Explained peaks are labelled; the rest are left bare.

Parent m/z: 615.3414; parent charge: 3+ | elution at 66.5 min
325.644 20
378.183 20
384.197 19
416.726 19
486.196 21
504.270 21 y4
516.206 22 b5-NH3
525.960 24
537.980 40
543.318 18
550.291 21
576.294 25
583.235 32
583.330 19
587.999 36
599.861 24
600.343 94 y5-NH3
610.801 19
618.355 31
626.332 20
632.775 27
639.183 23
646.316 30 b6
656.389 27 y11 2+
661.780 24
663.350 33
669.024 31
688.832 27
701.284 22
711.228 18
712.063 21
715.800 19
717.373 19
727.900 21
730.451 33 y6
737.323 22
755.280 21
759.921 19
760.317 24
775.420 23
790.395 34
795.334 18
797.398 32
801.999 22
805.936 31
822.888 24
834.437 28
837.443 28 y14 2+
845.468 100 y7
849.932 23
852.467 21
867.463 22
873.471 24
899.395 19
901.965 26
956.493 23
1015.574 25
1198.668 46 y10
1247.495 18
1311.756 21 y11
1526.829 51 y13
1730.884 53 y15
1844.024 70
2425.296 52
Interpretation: LGM(ox)SQIPQKDLLETVR
ID confidence: 0.90
Monoisotopic mass: 1842.9873 Da
Matched intensity: 29%
Bond coverage: 8 of 15
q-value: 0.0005
From protein: Utrophin (UTRN, P46939)
Protein positions: 642-657
Protein's organism: Homo sapiens
Precursor neutral mass: 1843.002 Da

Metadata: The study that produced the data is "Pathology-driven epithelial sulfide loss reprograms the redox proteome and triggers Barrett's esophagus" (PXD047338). The material is from Homo sapiens. Recorded for this sample: material: esophageal biopsy. The peptides come from proteins digested with trypsin. Instrument | timsTOF Pro 2.